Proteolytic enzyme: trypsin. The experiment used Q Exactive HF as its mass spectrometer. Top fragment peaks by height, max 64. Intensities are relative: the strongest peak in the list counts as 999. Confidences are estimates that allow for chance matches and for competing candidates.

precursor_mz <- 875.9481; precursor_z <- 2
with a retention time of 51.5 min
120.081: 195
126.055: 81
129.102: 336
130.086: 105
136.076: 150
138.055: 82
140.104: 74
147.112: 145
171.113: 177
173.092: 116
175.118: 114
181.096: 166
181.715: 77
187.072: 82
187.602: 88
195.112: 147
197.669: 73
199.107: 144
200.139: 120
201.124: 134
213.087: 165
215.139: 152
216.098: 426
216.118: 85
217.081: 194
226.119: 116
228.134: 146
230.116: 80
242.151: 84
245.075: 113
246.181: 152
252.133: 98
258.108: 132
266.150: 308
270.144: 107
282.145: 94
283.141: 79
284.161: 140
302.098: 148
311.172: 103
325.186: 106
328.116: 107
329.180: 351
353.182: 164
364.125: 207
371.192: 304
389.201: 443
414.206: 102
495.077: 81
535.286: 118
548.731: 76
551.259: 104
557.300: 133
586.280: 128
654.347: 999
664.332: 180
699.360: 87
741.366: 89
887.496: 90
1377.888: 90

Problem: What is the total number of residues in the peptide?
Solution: 17 amino acid residues.

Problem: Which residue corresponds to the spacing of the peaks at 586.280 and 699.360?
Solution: The residue matching the gap of 113.080 is leucine or isoleucine (L/I), residue mass 113.084.

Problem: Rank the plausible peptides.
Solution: TNLEQIPDVSPPAPTAT
Probability: 0.99
Runners-up: none

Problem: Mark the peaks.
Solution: y2-H2O 173.092, b2 216.098, int APT-H2O 252.133, int PPA 266.150, int APT 270.144, int SPP 282.145, int VSP 284.161, b3-H2O 311.172, b3 329.180, int SPPA 353.182, y4-H2O 371.192, y4 389.201, int PPAPTA 535.286, y6 557.300, b5 586.280, y7 654.347, b6 699.360, y8 741.366

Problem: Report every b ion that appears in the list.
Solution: b2, b3, b5 and b6.

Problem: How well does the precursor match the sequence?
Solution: Calculated m/z 875.9465 implies an error of +1.8 ppm.

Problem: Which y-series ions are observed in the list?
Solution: y4, y6, y7 and y8.

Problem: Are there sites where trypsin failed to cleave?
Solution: The peptide contains none.